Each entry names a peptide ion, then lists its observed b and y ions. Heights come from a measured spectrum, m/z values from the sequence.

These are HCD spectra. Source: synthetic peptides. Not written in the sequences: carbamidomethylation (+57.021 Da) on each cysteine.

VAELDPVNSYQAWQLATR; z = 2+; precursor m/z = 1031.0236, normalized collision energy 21
<peaks>
- 171.113	10% = b2
- 175.119	12% = y1
- 276.167	22% = y2
- 300.155	33% = b3
- 347.204	34% = y3
- 413.239	22% = b4
- 460.288	26% = y4
- 528.266	100% = b5
- 588.346	35% = y5
- 625.319	4% = b6
- 669.333	1% = y11 2+
- 718.868	1% = y12 2+
- 724.388	24% = b7
- 767.394	64% = y13 2+
- 774.426	27% = y6
- 824.908	16% = y14 2+
- 838.430	14% = b8
- 845.463	22% = y7
- 881.450	13% = y15 2+
- 925.463	10% = b9
- 945.971	13% = y16 2+
- 973.521	21% = y8
- 981.489	3% = y17 2+
- 1088.526	7% = b10
- 1136.585	14% = y9
- 1216.584	7% = b11
- 1223.617	18% = y10
- 1287.622	8% = b12
- 1337.660	23% = y11
- 1436.728	4% = y12
- 1473.701	7% = b13
- 1533.781	61% = y13
- 1601.759	4% = b14
- 1648.808	16% = y14
- 1714.844	5% = b15
- 1761.892	1% = y15
- 1785.881	3% = b16
- 1886.928	2% = b17
</peaks>

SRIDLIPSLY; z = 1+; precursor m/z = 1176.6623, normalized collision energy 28
<peaks>
- 244.140	4% = b2
- 295.165	3% = y2
- 357.224	5% = b3
- 472.251	100% = b4
- 479.250	40% = y4
- 585.336	37% = b5
- 698.420	80% = b6
- 882.504	6% = b8
- 995.588	35% = b9
</peaks>

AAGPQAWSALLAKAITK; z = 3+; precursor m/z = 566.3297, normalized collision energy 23
<peaks>
- 143.081	21% = b2
- 147.113	2% = y1
- 200.103	7% = b3
- 248.160	1% = y2
- 297.156	1% = b4
- 372.753	2% = y7 2+
- 425.214	3% = b5
- 432.282	1% = y4
- 464.813	1% = y9 2+
- 496.251	3% = b6
- 508.329	5% = y10 2+
- 601.369	19% = y11 2+
- 631.414	3% = y6
- 636.887	22% = y12 2+
- 700.917	12% = y13 2+
- 744.498	3% = y7
- 749.443	29% = y14 2+
- 777.954	100% = y15 2+
- 813.472	7% = y16 2+
- 840.400	1% = b9
- 857.582	1% = y8
- 953.484	1% = b10
</peaks>

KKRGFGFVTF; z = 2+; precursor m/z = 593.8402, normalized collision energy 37
<peaks>
- 166.086	100% = y1
- 267.134	72% = y2
- 411.243	48% = b7 2+
- 413.298	6% = b3
- 460.777	42% = b8 2+
- 511.301	20% = b9 2+
- 617.388	10% = b5
- 674.410	19% = b6
- 821.478	64% = b7
- 920.547	40% = b8
- 930.483	5% = y8
- 1058.578	6% = y9
</peaks>

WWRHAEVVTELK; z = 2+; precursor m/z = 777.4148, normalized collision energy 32
<peaks>
- 147.113	65% = y1
- 260.197	93% = y2
- 373.166	3% = b2
- 389.239	16% = y3
- 433.706	50% = b6 2+
- 483.241	100% = b7 2+
- 490.287	44% = y4
- 529.267	20% = b3
- 532.775	72% = b8 2+
- 583.299	46% = b9 2+
- 589.356	15% = y5
- 591.336	4% = y10 2+
- 647.820	81% = b10 2+
- 666.326	9% = b4
- 684.375	6% = y11 2+
- 688.424	8% = y6
- 704.362	20% = b11 2+
- 737.363	12% = b5
- 817.467	4% = y7
- 866.406	44% = b6
- 888.504	4% = y8
- 965.474	45% = b7
- 1025.563	12% = y9
- 1064.542	54% = b8
- 1165.590	18% = b9
- 1181.664	3% = y10
- 1294.633	93% = b10
- 1407.717	24% = b11
</peaks>

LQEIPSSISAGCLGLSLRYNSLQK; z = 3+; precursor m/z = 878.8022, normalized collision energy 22
<peaks>
- 242.150	21% = b2
- 371.193	34% = b3
- 484.277	26% = b4
- 511.293	1% = y8 2+
- 755.393	2% = b7
- 776.419	1% = y13 2+
- 804.930	1% = y14 2+
- 840.448	1% = y15 2+
- 883.965	4% = y16 2+
- 940.507	2% = y17 2+
- 984.023	1% = y18 2+
- 1027.539	2% = y19 2+
- 1076.065	100% = y20 2+
- 1132.607	8% = y21 2+
- 1197.128	16% = y22 2+
</peaks>

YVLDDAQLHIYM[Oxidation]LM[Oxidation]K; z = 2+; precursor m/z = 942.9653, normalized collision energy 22
<peaks>
- 147.113	6% = y1
- 263.139	29% = b2
- 294.148	16% = y2
- 376.223	6% = b3
- 407.232	19% = y3
- 491.250	10% = b4
- 554.268	19% = y4
- 606.277	18% = b5
- 640.331	15% = y10 2+
- 677.314	6% = b6
- 697.844	52% = y11 2+
- 717.331	31% = y5
- 739.853	10% = b12 2+
- 755.357	24% = y12 2+
- 796.395	11% = b13 2+
- 805.373	16% = b7
- 811.899	100% = y13 2+
- 830.415	30% = y6
- 861.434	10% = y14 2+
- 869.913	21% = b14 2+
- 918.457	24% = b8
- 967.474	47% = y7
- 1055.516	25% = b9
- 1080.558	28% = y8
- 1168.600	31% = b10
- 1208.617	15% = y9
- 1279.654	22% = y10
- 1331.663	17% = b11
- 1394.681	13% = y11
- 1478.698	11% = b12
- 1509.708	11% = y12
- 1591.782	15% = b13
- 1622.792	5% = y13
- 1738.818	6% = b14
</peaks>